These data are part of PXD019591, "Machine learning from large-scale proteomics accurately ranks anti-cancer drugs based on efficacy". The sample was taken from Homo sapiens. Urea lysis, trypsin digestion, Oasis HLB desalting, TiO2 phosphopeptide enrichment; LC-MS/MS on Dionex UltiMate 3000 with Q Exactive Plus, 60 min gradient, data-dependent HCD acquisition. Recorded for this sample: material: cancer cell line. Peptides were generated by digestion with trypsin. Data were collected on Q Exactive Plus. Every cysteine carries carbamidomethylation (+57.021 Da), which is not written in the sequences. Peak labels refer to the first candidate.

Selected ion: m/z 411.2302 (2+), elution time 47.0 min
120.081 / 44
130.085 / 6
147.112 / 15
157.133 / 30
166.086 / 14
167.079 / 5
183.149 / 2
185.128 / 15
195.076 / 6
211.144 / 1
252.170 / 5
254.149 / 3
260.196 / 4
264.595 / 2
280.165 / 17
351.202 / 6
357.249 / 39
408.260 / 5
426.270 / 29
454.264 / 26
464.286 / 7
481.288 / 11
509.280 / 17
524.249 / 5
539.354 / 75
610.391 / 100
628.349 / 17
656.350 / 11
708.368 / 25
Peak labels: 147.11: y1, 260.20: y2, 357.25: y3, 524.25: y4, 708.37: y6, 185.13: b2, 130.09: y1-NH3, 426.27: y4-H3PO4, 539.35: y5-H3PO4, 610.39: y6-H3PO4, 464.29: b5-H3PO4, 157.13: a2, 183.15: internal PL-CO, 211.14: internal PL
Shortlist:
1. IAIS(+79.97)PLK (0.99)
Mods: phosphorylation on S4 | Mass error: -0.1 ppm | Backbone bonds with an ion: 6 of 6 | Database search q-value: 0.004 | Source protein: Protein lin-54 homolog (LIN54, Q6MZP7) | Residues: 307-313